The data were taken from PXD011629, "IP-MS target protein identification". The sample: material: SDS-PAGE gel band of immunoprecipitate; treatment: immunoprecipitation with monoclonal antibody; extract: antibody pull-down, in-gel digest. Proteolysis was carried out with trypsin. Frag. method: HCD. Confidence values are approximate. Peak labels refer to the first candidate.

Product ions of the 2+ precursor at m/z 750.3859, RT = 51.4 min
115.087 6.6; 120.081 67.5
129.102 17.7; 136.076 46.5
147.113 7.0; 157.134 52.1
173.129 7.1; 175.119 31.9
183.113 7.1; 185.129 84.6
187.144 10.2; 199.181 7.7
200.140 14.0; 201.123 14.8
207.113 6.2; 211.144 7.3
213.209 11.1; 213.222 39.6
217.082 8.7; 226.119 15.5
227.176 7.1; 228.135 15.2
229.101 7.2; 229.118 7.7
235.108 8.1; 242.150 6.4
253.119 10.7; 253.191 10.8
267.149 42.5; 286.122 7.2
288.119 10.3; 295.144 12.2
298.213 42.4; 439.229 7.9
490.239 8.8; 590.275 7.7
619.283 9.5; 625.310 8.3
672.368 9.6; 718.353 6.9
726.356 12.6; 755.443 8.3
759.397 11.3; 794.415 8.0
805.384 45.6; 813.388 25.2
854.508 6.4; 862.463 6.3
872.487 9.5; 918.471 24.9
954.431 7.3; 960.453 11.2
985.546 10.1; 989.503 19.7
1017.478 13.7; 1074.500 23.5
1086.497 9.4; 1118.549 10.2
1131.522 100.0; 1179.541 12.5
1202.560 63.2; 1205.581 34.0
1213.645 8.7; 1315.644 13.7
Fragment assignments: 175.12 [y1], 439.23 [y3], 625.31 [y4], 726.36 [y5], 813.39 [y6], 960.45 [y7], 1017.48 [y8], 1074.50 [y9], 1131.52 [y10], 1202.56 [y11], 1315.64 [y12], 185.13 [b2], 298.21 [b3], 157.13 [a2], 199.18 [int LL-CO], 207.11 [int FS-CO], 227.18 [int LL], 235.11 [int FS], 242.15 [int LAG], 120.08 [imm F], 136.08 [imm Y]
Hits: {"ALLAGGGFSTWTYR": "high, 99%"}
Modified residues: none; Molecular formula: C70H102N18O19; Monoisotopic mass: 1498.7569 Da; Error: +0.3 ppm; Explained intensity: 53%; Cleavages seen: 11 of 13; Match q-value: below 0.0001; Order not shown by the fragments: A1-L2, T12-Y13